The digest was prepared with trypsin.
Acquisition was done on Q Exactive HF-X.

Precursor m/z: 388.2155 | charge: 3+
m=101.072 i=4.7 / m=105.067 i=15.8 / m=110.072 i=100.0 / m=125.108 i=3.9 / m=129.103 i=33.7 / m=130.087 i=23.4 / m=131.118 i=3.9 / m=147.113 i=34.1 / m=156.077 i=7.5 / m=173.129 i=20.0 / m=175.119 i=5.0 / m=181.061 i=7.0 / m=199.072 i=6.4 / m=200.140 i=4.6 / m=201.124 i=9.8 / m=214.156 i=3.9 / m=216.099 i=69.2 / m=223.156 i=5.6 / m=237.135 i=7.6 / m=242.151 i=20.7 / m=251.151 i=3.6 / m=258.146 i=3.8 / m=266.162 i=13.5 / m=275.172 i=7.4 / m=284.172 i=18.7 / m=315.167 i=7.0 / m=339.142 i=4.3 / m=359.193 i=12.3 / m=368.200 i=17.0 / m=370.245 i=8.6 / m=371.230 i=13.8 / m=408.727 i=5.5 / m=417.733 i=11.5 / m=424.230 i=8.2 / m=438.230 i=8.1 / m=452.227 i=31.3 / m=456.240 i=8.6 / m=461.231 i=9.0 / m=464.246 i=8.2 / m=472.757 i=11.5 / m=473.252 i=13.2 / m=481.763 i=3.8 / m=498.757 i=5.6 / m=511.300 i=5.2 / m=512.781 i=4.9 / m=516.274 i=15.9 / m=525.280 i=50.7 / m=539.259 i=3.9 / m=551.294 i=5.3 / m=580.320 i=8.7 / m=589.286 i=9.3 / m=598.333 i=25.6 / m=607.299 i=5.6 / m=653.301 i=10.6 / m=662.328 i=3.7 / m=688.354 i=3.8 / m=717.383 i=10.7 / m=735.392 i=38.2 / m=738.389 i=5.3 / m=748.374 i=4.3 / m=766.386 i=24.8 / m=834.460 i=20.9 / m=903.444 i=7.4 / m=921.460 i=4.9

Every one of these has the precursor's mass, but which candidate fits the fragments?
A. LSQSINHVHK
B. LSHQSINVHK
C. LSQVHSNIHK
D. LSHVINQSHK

C

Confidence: 99%
Assignments:
101.07  imm(Q)
110.07  imm(H)
129.10  y1-H2O
130.09  y1-NH3
147.11  y1
173.13  a2
201.12  b2
216.10  internal SQ
223.16  internal IH-CO
237.14  internal VH
251.15  internal IH
266.16  y2-H2O
284.17  y2
315.17  internal SQV
339.14  internal HSN
359.19  y6-H2O++
368.20  y6++
408.73  y7-H2O++
417.73  y7++
452.23  internal SQVH
472.76  y8-H2O++
473.25  y8-NH3++
481.76  y8++
511.30  y4
516.27  y9-H2O++
525.28  y9++
580.32  y5-H2O
598.33  y5
717.38  y6-H2O
735.39  y6
738.39  a7
748.37  b7-H2O
766.39  b7
834.46  y7